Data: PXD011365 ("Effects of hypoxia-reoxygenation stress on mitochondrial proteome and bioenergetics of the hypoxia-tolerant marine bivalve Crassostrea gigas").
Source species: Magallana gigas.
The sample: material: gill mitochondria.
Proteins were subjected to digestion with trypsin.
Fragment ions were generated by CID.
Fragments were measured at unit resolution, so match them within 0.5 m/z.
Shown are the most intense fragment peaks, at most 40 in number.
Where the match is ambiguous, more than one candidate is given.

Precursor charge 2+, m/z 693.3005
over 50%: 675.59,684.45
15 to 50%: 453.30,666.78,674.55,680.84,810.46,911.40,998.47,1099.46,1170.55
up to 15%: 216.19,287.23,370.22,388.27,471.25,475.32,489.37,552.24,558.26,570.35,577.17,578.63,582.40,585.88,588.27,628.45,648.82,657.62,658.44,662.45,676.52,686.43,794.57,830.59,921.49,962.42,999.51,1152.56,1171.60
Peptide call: SQATSTNNEYDR (prob. 99%)
Calculated mass: 1384.5855 Da
Precursor mass error: +0.7 ppm
Bonds covered: 7 of 11
Residues the ladder does not order: S1-Q2, Y10-R12
Marked peaks: 216.19 is b2, 287.23 is b3, 370.22 is b4-H2O, 388.27 is b4, 453.30 is y3, 475.32 is b5, 558.26 is b6-H2O, 582.40 is y4, 585.88 is y10++, 662.45 is a7, 684.45 is prec-H2O++, 810.46 is y6, 911.40 is y7, 998.47 is y8, 999.51 is y8 isotope, 1099.46 is y9, 1152.56 is y10-H2O, 1170.55 is y10, 1171.60 is y10 isotope